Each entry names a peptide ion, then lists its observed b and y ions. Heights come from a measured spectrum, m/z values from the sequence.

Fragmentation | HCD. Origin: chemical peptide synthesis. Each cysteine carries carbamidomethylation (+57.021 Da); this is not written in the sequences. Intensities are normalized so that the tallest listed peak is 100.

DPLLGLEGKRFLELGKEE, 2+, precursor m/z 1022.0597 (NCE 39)
m/z=148.060, I=7 [y1]
m/z=213.087, I=76 [b2]
m/z=277.103, I=4 [y2]
m/z=326.171, I=100 [b3]
m/z=405.198, I=16 [y3]
m/z=439.255, I=10 [b4]
m/z=462.219, I=13 [y4]
m/z=496.277, I=24 [b5]
m/z=575.304, I=6 [y5]
m/z=609.361, I=5 [b6]
m/z=964.546, I=11 [y17^2]
m/z=1120.600, I=7 [y9]
m/z=1305.716, I=14 [y11]
m/z=1434.759, I=5 [y12]
m/z=1604.864, I=8 [y14]

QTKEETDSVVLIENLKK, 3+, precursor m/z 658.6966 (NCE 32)
m/z=147.113, I=16 [y1]
m/z=230.114, I=7 [b2]
m/z=244.129, I=2 [b4^2]
m/z=275.208, I=13 [y2]
m/z=372.734, I=8 [y6^2]
m/z=388.292, I=6 [y3]
m/z=416.688, I=2 [b7^2]
m/z=429.276, I=22 [y7^2]
m/z=460.204, I=16 [b8^2]
m/z=478.811, I=16 [y8^2]
m/z=502.335, I=18 [y4]
m/z=509.738, I=13 [b9^2]
m/z=559.272, I=8 [b10^2]
m/z=615.814, I=2 [b11^2]
m/z=616.294, I=3 [b5]
m/z=631.377, I=49 [y5]
m/z=717.341, I=3 [b6]
m/z=744.461, I=91 [y6]
m/z=808.941, I=2 [y14^2]
m/z=832.368, I=6 [b7]
m/z=857.545, I=100 [y7]
m/z=872.988, I=7 [y15^2]
m/z=914.489, I=1 [b16^2]
m/z=919.400, I=18 [b8]
m/z=923.512, I=2 [y16^2]
m/z=956.614, I=55 [y8]
m/z=1018.469, I=21 [b9]
m/z=1055.682, I=5 [y9]
m/z=1117.537, I=7 [b10]
m/z=1142.714, I=3 [y10]
m/z=1230.621, I=2 [b11]
m/z=1616.874, I=1 [y14]

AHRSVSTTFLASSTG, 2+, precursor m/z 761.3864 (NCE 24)
m/z=177.087, I=17 [y2]
m/z=209.103, I=4 [b2]
m/z=264.119, I=11 [y3]
m/z=351.151, I=12 [y4]
m/z=365.204, I=4 [b3]
m/z=420.720, I=6 [b8^2]
m/z=422.188, I=12 [y5]
m/z=494.254, I=51 [b9^2]
m/z=535.272, I=7 [y6]
m/z=550.796, I=72 [b10^2]
m/z=551.305, I=37 [b5]
m/z=586.315, I=100 [b11^2]
m/z=629.831, I=59 [b12^2]
m/z=673.347, I=15 [b13^2]
m/z=723.870, I=9 [b14^2]
m/z=840.432, I=9 [b8]
m/z=987.501, I=24 [b9]
m/z=1100.585, I=39 [b10]
m/z=1171.622, I=42 [b11]
m/z=1258.654, I=15 [b12]
m/z=1313.670, I=5 [y13]
m/z=1345.686, I=6 [b13]

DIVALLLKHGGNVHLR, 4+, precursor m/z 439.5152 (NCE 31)
m/z=175.119, I=13 [y1]
m/z=213.135, I=5 [y3^2]
m/z=229.118, I=47 [b2]
m/z=262.669, I=2 [y4^2]
m/z=288.203, I=9 [y2]
m/z=297.163, I=4 [y8^3]
m/z=328.187, I=6 [b3]
m/z=339.862, I=1 [y9^3]
m/z=376.712, I=9 [y7^2]
m/z=377.556, I=6 [y10^3]
m/z=399.224, I=3 [b4]
m/z=415.251, I=18 [y11^3]
m/z=425.262, I=23 [y3]
m/z=445.241, I=100 [y8^2]
m/z=452.946, I=37 [y12^3]
m/z=476.625, I=31 [y13^3]
m/z=509.289, I=51 [y9^2]
m/z=509.647, I=14 [y14^3]
m/z=524.330, I=6 [y4]
m/z=565.831, I=64 [y10^2]
m/z=622.373, I=88 [y11^2]
m/z=638.373, I=5 [y5]
m/z=678.915, I=66 [y12^2]
m/z=695.395, I=13 [y6]
m/z=714.433, I=58 [y13^2]
m/z=752.416, I=70 [y7]
m/z=889.475, I=64 [y8]
m/z=1017.570, I=11 [y9]
m/z=1130.654, I=3 [y10]

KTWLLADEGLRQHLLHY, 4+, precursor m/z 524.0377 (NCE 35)
m/z=182.081, I=33 [y1]
m/z=230.150, I=12 [b2]
m/z=265.160, I=1 [b4^2]
m/z=319.140, I=100 [y2]
m/z=321.702, I=3 [b5^2]
m/z=341.687, I=3 [y5^2]
m/z=357.221, I=1 [b6^2]
m/z=379.549, I=4 [y9^3]
m/z=416.229, I=10 [b3]
m/z=422.563, I=11 [y10^3]
m/z=432.224, I=25 [y3]
m/z=460.905, I=13 [y11^3]
m/z=483.767, I=4 [y7^2]
m/z=484.585, I=13 [y12^3]
m/z=516.948, I=2 [b13^3]
m/z=522.279, I=4 [y13^3]
m/z=529.313, I=96 [b4]
m/z=540.309, I=5 [y8^2]
m/z=545.308, I=10 [y4]
m/z=559.974, I=1 [y14^3]
m/z=568.820, I=47 [y9^2]
m/z=633.341, I=44 [y10^2]
m/z=642.397, I=36 [b5]
m/z=682.367, I=9 [y5]
m/z=690.855, I=73 [y11^2]
m/z=706.388, I=4 [b12^2]
m/z=713.434, I=5 [b6]
m/z=726.373, I=84 [y12^2]
m/z=774.918, I=6 [b13^2]
m/z=782.915, I=28 [y13^2]
m/z=828.461, I=8 [b7]
m/z=831.460, I=3 [b14^2]
m/z=839.457, I=16 [y14^2]
m/z=888.002, I=2 [b15^2]
m/z=1136.632, I=1 [y9]

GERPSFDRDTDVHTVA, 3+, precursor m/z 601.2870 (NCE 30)
m/z=187.071, I=2 [b2]
m/z=189.123, I=8 [y2]
m/z=290.171, I=3 [y3]
m/z=343.172, I=5 [b3]
m/z=427.230, I=3 [y4]
m/z=473.230, I=3 [b8^2]
m/z=507.254, I=2 [y9^2]
m/z=526.298, I=6 [y5]
m/z=530.744, I=5 [b9^2]
m/z=581.268, I=1 [b10^2]
m/z=638.781, I=100 [b11^2]
m/z=674.326, I=2 [b6]
m/z=688.315, I=78 [b12^2]
m/z=730.344, I=2 [y13^2]
m/z=756.845, I=47 [b13^2]
m/z=789.353, I=6 [b7]
m/z=807.369, I=8 [b14^2]
m/z=857.400, I=1 [y8]

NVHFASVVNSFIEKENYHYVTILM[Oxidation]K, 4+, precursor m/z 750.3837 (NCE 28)
m/z=147.113, I=29 [y1]
m/z=214.119, I=36 [b2]
m/z=294.148, I=30 [y2]
m/z=351.178, I=100 [b3]
m/z=378.195, I=8 [b7^2]
m/z=407.232, I=20 [y3]
m/z=427.730, I=17 [b8^2]
m/z=484.751, I=14 [b9^2]
m/z=498.246, I=29 [b4]
m/z=510.781, I=17 [y8^2]
m/z=518.938, I=6 [y12^3]
m/z=528.267, I=37 [b10^2]
m/z=569.283, I=30 [b5]
m/z=592.313, I=11 [y9^2]
m/z=599.647, I=10 [y14^3]
m/z=621.364, I=41 [y5]
m/z=648.669, I=31 [y15^3]
m/z=649.334, I=25 [y10^2]
m/z=656.315, I=26 [b6]
m/z=658.343, I=20 [b12^2]
m/z=677.680, I=21 [y16^3]
m/z=706.013, I=54 [b18^3]
m/z=713.855, I=25 [y11^2]
m/z=715.694, I=48 [y17^3]
m/z=720.432, I=35 [y6]
m/z=722.865, I=14 [b13^2]
m/z=748.717, I=17 [y18^3]
m/z=755.383, I=73 [b7]
m/z=760.367, I=46 [b19^3]
m/z=777.903, I=32 [y12^2]
m/z=810.751, I=17 [y20^3]
m/z=827.073, I=14 [b21^3]
m/z=834.430, I=60 [y21^3]
m/z=842.424, I=80 [y13^2]
m/z=854.452, I=53 [b8]
m/z=898.966, I=77 [y14^2]
m/z=902.462, I=15 [b23^3]
m/z=908.455, I=44 [b16^2]
m/z=929.139, I=61 [y23^3]
m/z=951.474, I=12 [b24^3]
m/z=968.495, I=14 [b9]
m/z=972.500, I=40 [y15^2]
m/z=989.987, I=24 [b17^2]
m/z=1016.016, I=33 [y16^2]
m/z=1055.527, I=18 [b10]
m/z=1073.038, I=50 [y17^2]
m/z=1122.572, I=13 [y18^2]

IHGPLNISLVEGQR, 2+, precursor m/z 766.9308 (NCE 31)
m/z=175.119, I=13 [y1]
m/z=251.150, I=68 [b2]
m/z=308.172, I=22 [b3]
m/z=360.199, I=12 [y3]
m/z=405.224, I=2 [b4]
m/z=489.242, I=7 [y4]
m/z=518.309, I=3 [b5]
m/z=587.335, I=1 [b11^2]
m/z=588.310, I=6 [y5]
m/z=613.349, I=2 [y11^2]
m/z=632.352, I=5 [b6]
m/z=641.859, I=8 [y12^2]
m/z=701.394, I=8 [y6]
m/z=710.389, I=61 [y13^2]
m/z=745.436, I=5 [b7]
m/z=788.426, I=30 [y7]
m/z=901.510, I=11 [y8]
m/z=945.552, I=2 [b9]
m/z=1015.553, I=13 [y9]
m/z=1128.637, I=4 [y10]
m/z=1173.663, I=2 [b11]
m/z=1225.690, I=33 [y11]
m/z=1282.711, I=100 [y12]

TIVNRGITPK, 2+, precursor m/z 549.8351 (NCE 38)
m/z=147.113, I=33 [y1]
m/z=215.139, I=29 [b2]
m/z=244.166, I=100 [y2]
m/z=314.207, I=2 [b3]
m/z=321.190, I=2 [b6^2]
m/z=345.213, I=13 [y3]
m/z=428.250, I=2 [b4]
m/z=428.256, I=2 [b8^2]
m/z=442.769, I=5 [y8^2]
m/z=499.311, I=4 [y9^2]
m/z=515.319, I=3 [y5]
m/z=584.352, I=11 [b5]
m/z=641.373, I=33 [b6]
m/z=671.420, I=3 [y6]
m/z=754.457, I=28 [b7]
m/z=785.463, I=18 [y7]
m/z=855.505, I=50 [b8]
m/z=884.531, I=78 [y8]
m/z=952.557, I=1 [b9]
m/z=997.615, I=4 [y9]

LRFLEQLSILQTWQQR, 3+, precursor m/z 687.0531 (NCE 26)
m/z=175.119, I=16 [y1]
m/z=394.227, I=10 [b6^2]
m/z=431.236, I=32 [y3]
m/z=494.285, I=32 [b8^2]
m/z=617.315, I=37 [y4]
m/z=659.388, I=15 [b5]
m/z=718.363, I=72 [y5]
m/z=787.446, I=14 [b6]
m/z=846.422, I=100 [y6]
m/z=959.506, I=56 [y7]
m/z=987.562, I=32 [b8]
m/z=1072.590, I=33 [y8]
m/z=1100.646, I=58 [b9]

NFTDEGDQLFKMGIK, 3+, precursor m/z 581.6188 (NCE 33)
m/z=147.113, I=62 [y1]
m/z=260.197, I=15 [y2]
m/z=262.119, I=35 [b2]
m/z=317.218, I=40 [y3]
m/z=362.215, I=8 [y6^2]
m/z=363.166, I=6 [b3]
m/z=448.259, I=50 [y4]
m/z=482.786, I=13 [y8^2]
m/z=540.299, I=7 [y9^2]
m/z=568.810, I=55 [y10^2]
m/z=576.354, I=40 [y5]
m/z=633.332, I=57 [y11^2]
m/z=690.845, I=72 [y12^2]
m/z=723.422, I=78 [y6]
m/z=741.369, I=100 [y13^2]
m/z=814.903, I=8 [y14^2]
m/z=836.506, I=33 [y7]
m/z=964.565, I=18 [y8]
m/z=1079.592, I=9 [y9]
m/z=1136.613, I=27 [y10]
m/z=1265.656, I=7 [y11]
m/z=1380.683, I=5 [y12]